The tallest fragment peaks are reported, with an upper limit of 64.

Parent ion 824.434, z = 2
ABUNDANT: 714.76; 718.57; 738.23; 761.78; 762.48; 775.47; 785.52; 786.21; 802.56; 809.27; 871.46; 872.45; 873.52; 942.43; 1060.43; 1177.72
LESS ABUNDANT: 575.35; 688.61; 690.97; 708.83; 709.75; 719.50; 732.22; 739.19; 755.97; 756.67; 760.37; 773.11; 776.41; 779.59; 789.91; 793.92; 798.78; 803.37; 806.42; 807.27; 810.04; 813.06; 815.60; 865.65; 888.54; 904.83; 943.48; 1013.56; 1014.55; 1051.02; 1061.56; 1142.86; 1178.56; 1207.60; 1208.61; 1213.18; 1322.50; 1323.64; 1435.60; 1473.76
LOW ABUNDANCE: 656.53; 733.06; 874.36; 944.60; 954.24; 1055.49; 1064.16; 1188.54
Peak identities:
575.35	y5
688.61	y6
775.47	y7
888.54	y8
1060.43	y10
1207.60	y11
1322.50	y12
1435.60	y13
718.57	y13(2+)
760.37	b7
1188.54	b11
1473.76	b14
815.60	precursor-H2O(2+)
776.41	y7 13C
1061.56	y10 13C
1208.61	y11 13C
Sequences that fit:
- LVIDFGDLSLDEGVR, 99%
Modifications: none
Protein match: Pyridine nucleotide-disulfide oxidoreductase (B2M23_09215, A0AAC9W302)
Position in protein: 395-409

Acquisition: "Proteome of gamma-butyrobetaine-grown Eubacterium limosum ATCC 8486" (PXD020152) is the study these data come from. Species: Eubacterium limosum. Recorded for this sample: strain: ATCC 8486; genome: CP019962.1; material: cells; treatment: gamma-butyrobetaine as growth substrate; dose: 50 mM; medium: defined anaerobic low salt medium. The peptides result from digestion with trypsin. Acquisition was done on Orbitrap Fusion. MS2 resolution: low (0.5 m/z tolerance).